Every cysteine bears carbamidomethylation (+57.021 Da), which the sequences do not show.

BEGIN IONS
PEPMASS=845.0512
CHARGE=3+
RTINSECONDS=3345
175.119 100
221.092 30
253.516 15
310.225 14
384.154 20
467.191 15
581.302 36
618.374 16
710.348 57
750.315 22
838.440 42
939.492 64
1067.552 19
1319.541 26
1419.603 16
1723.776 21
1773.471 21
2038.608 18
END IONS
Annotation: 175.119 [y1 +R], 581.302 [y4 +YKD], 710.348 [y5 +E], 838.440 [y6 +K], 939.492 [y7 +T], 1067.552 [y8 +Q], 221.092 [b2 +YG], 384.154 [b3 +Y], 750.315 [b6 +TQH], 1319.541 [b11], 467.191 [b4-H2O]
Proposed peptide: YGYTQHTTHDDFQTKEYKDR
Reliability: 99%
Could also be: none close
PTMs: none | Chemical formula: C111H157N31O38 | Protein: Uncharacterized protein (LtaPh_1612200, A0A640KCQ4) | Observed mass: 2532.132 Da

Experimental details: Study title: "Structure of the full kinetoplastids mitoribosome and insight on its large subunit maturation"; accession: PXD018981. Species in the dataset: Leishmania tarentolae and Trypanosoma cruzi cruzi. Protease used: trypsin. Acquisition details: instrument Q Exactive, fragmentation HCD.